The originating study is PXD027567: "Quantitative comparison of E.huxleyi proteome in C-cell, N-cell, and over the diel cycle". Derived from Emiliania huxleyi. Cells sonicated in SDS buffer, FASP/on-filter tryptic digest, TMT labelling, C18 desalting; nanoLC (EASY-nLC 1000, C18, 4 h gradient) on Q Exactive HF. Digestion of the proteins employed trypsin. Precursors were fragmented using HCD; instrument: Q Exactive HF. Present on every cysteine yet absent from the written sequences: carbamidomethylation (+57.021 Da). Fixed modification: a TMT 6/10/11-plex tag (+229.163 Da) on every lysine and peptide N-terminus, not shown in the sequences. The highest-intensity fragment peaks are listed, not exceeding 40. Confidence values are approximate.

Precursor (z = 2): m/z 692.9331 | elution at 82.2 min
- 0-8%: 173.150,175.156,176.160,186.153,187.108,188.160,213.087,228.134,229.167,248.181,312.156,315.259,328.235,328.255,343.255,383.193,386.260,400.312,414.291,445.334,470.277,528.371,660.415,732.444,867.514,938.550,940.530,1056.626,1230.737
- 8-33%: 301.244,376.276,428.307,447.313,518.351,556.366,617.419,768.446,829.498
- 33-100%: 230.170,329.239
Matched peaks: y1 +K (376.28); y2 +A (447.31); y3 +A (518.35); y4 +V (617.42); y5 +D (732.44); y6 +P (829.50); y8 +VQ (1056.63); b1 +V (329.24); b2 +V (428.31); b3 +Q (556.37); b5 +PD (768.45); b6 +V (867.51); b7 +A (938.55); y7-NH3 (940.53); y7-H2O(2+) (470.28); a1 (301.24); a2 (400.31); a3 (528.37); int PD (213.09); int VQ (228.13); int PDV (312.16); int PDVA (383.19); cleaved tag (230.17)
Peptide: VVQPDVAAK (confidence 99%)
Monoisotopic mass: 1383.8491 Da; Precursor error: +1.8 ppm; Explained intensity: 84%; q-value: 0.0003; Protein: Amine oxidase (EHUX00137_LOCUS34661, A0A7S3WW15); Location: 561-569; Taxon: Emiliania huxleyi; Order taken from the database: none